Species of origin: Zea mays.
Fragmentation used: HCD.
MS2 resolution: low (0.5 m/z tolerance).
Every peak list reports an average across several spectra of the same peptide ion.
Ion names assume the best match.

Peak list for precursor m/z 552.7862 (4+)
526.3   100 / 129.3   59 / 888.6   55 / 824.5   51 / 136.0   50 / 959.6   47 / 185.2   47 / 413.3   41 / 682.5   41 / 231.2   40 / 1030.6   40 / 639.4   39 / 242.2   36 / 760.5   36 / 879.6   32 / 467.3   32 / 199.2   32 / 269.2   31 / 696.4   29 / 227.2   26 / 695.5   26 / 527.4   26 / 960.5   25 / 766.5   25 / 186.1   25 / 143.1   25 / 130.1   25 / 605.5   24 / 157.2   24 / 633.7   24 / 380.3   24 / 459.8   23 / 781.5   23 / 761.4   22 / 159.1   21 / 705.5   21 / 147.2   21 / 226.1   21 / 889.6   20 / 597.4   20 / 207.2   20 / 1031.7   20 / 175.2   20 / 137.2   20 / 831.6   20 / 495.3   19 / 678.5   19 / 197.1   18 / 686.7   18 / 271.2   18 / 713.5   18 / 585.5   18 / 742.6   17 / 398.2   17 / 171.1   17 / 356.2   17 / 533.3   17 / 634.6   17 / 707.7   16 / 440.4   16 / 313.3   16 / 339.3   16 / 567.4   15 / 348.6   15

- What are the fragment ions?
  147.2 -> y1 +K, 413.3 -> y3 +HE, 207.2 -> y3 2+, 597.4 -> y5 +AL, 760.5 -> y6 +Y, 831.6 -> y7 +A, 888.6 -> y8 +G, 959.6 -> y9 +A, 1030.6 -> y10 +A, 269.2 -> b2 +HM, 398.2 -> b3 +E, 639.4 -> b5 +QL, 696.4 -> b6 +G, 824.5 -> b7 +Q, 533.3 -> b10 2+ +LGA, 678.5 -> b6-H2O, 526.3 -> b4 or y4, 136.0 -> imm. Y, 761.4 -> y6 iso1, 889.6 -> y8 iso1, 960.5 -> y9 iso1

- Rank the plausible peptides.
  HMEQLGQLGAIAAGAYALHEK (confident)

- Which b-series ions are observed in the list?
  b2, b3, b5, b6, b7 and b10.

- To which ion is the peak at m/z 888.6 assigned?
  Peak at m/z 888.6, assigned y8: the last 8 residues (GAYALHEK), charge 1+.